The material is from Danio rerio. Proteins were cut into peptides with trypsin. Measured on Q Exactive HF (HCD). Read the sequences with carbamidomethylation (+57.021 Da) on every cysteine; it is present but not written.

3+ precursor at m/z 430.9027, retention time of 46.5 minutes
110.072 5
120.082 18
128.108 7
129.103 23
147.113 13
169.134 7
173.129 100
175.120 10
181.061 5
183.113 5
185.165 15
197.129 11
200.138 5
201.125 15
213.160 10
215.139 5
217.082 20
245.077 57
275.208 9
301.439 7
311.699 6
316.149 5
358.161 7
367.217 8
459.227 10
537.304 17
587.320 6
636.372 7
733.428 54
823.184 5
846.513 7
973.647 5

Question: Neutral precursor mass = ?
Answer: (m/z − 1.00728) × 3 = 1289.686 Da.

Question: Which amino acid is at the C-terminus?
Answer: Lysine, written K.

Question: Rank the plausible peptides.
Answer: SIDELPVFDKK, probability 0.99

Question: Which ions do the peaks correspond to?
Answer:
m/z 173.129: a2
m/z 245.077: DE internal
m/z 733.428: y6
m/z 129.103: y1-H2O
m/z 217.082: DE-CO internal
m/z 120.082: imm F
m/z 537.304: y4
m/z 201.125: b2
m/z 147.113: y1
m/z 197.129: PV internal
m/z 459.227: PVFD internal
m/z 275.208: y2
m/z 367.217: y6++
m/z 358.161: IDE internal
m/z 636.372: y5
m/z 846.513: y7
m/z 169.134: PV-CO internal
m/z 587.320: PVFDK internal
m/z 183.113: b2-H2O
m/z 316.149: b3

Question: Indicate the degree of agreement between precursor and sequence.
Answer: Using the theoretical m/z of 430.9028, one obtains an error of -0.3 ppm.

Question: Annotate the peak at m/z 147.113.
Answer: That's y1 at m/z 147.113, in other words the last residue (K), charge 1+.

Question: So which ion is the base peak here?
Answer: The peak at m/z 173.129 belongs to a2, i.e. the first 2 residues (SI), charge 1+, minus CO.

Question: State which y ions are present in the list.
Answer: y1, y2, y4, y5, y6 and y7.